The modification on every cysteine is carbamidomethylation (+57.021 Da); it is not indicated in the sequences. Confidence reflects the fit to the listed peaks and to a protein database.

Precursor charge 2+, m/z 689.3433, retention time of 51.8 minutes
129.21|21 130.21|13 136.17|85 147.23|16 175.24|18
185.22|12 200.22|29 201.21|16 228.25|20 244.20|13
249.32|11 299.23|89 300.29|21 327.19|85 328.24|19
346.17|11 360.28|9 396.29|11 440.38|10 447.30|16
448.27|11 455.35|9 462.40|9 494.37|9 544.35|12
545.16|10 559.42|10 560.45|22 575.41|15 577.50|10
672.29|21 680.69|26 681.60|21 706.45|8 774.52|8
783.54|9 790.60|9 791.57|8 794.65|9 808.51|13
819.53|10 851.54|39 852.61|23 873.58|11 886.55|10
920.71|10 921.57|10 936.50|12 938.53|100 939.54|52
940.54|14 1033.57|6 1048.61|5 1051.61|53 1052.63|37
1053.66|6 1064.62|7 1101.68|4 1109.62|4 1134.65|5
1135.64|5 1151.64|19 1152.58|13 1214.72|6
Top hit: YYISYGALSANR
ID confidence: confident
Mods: none
Chemical formula: C63H92N16O19
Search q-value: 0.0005
Observed mass: 1376.672 Da
Residues the ladder does not order: Y5-A7, A10-N11
Matched peaks:
| m/z | ion |
|---|---|
| 175.24 | y1 |
| 299.23 | a2 |
| 327.19 | b2 |
| 360.28 | y3 |
| 440.38 | b3 |
| 447.30 | y4 |
| 560.45 | y5 |
| 672.29 | b5-H2O |
| 680.69 | p-H2O++ |
| 851.54 | y8 |
| 852.61 | y8 isotope |
| 938.53 | y9 |
| 939.54 | y9 isotope |
| 1033.57 | y10-H2O |
| 1051.61 | y10 |
| 1052.63 | y10 isotope |
| 1214.72 | y11 |

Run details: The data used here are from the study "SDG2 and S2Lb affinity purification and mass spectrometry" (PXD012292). Origin (species): Arabidopsis thaliana. Affinity purification-mass spectrometry was used to identify proteins interacting with the Arabidopsis histone H3K4 methyltransferase SDG2 and the COMPASS-like subunit S2Lb. Immunoprecipitates from myc-SDG2 and S2Lb-GFP expressing seedlings were compared with wild-type seedling controls across biological replicates. Sample conditions: material: seedlings; time: 10 days old. Protein cleavage by trypsin. Acquired on Orbitrap Fusion. MS2 resolution: low (0.5 m/z tolerance).